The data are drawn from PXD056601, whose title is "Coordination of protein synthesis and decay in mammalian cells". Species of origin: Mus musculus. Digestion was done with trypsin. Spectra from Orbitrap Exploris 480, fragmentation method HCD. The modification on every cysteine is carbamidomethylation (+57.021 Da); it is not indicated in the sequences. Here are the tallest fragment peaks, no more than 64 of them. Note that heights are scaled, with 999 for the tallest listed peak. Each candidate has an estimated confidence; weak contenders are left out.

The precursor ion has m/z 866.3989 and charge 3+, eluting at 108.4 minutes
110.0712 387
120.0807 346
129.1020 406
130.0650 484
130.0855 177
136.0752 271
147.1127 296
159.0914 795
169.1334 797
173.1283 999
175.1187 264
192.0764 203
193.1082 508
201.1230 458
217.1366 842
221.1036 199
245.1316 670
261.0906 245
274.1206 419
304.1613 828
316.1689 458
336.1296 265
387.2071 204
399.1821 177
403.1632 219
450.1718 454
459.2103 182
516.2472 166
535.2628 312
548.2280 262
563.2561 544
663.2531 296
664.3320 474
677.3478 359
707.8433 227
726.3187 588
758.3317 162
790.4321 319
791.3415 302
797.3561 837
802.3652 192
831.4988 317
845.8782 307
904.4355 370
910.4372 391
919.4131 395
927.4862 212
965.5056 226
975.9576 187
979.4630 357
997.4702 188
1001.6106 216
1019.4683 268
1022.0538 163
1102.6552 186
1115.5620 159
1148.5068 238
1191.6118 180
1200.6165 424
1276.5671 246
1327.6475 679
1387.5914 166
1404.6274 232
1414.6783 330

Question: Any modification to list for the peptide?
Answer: Negative.

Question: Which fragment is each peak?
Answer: 175.1187 [y(1) +R]; 304.1613 [y(2) +E]; 548.2280 [y(4) +ED]; 663.2531 [y(5) +D]; 791.3415 [y(6) +K]; 904.4355 [y(7) +I]; 1019.4683 [y(8) +D]; 1148.5068 [y(9) +E]; 1276.5671 [y(10) +Q]; 1404.6274 [y(11) +Q]; 802.3652 [y(13)++ +AQ]; 845.8782 [y(14)++ +S]; 919.4131 [y(15)++ +F]; 975.9576 [y(16)++ +I]; 245.1316 [b(2) +LM]; 316.1689 [b(3) +A]; 387.2071 [b(4) +A]; 1387.5914 [y(11)-NH3]; 758.3317 [y(12)-NH3++]; 217.1366 [a(2)]; 274.1206 [int(MAA)]; 403.1632 [int(AAME)]; 120.0807 [Imm-F]

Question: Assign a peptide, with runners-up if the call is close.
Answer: LMAAMEIFSAQQQEDIKDEDER (prob. 99%)

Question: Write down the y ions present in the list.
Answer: y1, y2, y4, y5, y6, y7, y8, y9, y10, y11, y13, y14, y15 and y16.

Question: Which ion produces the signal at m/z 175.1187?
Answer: m/z 175.1187, ion y(1), the last residue (R), charge 1+.